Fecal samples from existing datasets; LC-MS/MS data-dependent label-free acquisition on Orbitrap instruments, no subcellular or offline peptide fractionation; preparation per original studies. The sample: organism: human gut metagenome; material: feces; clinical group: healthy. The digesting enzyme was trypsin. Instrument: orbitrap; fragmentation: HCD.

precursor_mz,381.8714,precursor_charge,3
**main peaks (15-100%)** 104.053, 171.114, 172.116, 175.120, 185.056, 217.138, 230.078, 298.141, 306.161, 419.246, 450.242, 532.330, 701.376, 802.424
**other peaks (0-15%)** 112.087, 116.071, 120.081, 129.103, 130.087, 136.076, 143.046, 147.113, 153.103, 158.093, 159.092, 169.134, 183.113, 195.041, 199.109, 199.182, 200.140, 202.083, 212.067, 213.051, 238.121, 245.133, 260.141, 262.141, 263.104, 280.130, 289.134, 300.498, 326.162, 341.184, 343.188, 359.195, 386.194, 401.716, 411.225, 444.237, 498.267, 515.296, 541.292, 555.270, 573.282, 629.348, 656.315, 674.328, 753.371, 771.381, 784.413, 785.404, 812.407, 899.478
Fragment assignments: 147.113 y1 +K; 262.141 y2 +D; 359.195 y3 +P; 515.296 y4 +R; 701.376 y5 +W; 802.424 y6 +T; 401.716 y6++; 899.478 y7 +P; 450.242 y7++; 300.498 y7+++; 245.133 b2 +ML; 129.103 y1-H2O; 130.087 y1-NH3; 341.184 y3-H2O; 498.267 y4-NH3; 784.413 y6-H2O; 217.138 a2; 171.114 internal PT-CO; 199.109 internal PT; 343.188 internal WR; 444.237 internal TWR; 541.292 internal PTWR; 555.270 internal WRPD; 753.371 internal PTWRPD; 104.053 immonium M; 112.087 immonium R-NH3; 159.092 immonium W
Matches:
* MLPTWRPDK [very high, 99%]
Mods: none; Chemical formula: C52H82N14O13S; Bonds covered: 7 of 8; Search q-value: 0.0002; Residues the ladder does not order: M1-L2